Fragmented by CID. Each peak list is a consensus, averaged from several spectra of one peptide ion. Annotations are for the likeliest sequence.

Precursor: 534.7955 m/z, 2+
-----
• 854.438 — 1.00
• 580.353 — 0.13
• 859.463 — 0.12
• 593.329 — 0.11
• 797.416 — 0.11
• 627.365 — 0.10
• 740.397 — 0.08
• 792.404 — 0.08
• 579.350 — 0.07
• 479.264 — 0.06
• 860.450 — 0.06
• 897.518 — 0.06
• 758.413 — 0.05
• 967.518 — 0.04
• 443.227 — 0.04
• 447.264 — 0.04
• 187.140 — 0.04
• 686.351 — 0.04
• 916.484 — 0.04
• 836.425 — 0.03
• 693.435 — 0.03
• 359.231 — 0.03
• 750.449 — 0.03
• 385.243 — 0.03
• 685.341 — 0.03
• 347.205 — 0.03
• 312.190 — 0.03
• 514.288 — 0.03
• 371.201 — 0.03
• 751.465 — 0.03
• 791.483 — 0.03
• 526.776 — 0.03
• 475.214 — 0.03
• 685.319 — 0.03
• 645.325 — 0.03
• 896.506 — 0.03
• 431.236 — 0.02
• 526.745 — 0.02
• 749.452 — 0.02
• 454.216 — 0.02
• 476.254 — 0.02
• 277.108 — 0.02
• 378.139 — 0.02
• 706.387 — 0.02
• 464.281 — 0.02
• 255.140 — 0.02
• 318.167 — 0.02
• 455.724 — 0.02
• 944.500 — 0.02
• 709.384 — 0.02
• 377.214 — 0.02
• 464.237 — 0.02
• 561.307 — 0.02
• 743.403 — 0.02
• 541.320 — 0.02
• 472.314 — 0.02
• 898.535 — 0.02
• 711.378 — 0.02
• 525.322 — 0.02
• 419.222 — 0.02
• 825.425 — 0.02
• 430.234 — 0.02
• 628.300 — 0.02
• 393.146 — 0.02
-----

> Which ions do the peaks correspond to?
359.231 -> y3 +ALR, 593.329 -> y5 +FS, 740.397 -> y6 +F, 797.416 -> y7 +G, 854.438 -> y8 +G, 967.518 -> y9 +L, 836.425 -> y8-18, 187.140 -> a2, 419.222 -> FSAL internal

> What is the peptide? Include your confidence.
- TLGGFFSALR: almost certain

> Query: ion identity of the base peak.
m/z 854.438 is identified as y8, representing the last 8 residues (GGFFSALR), charge 1+.

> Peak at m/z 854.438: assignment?
The identity of the m/z 854.438 peak is y8: the last 8 residues (GGFFSALR), charge 1+.

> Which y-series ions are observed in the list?
y3, y5, y6, y7, y8 and y9.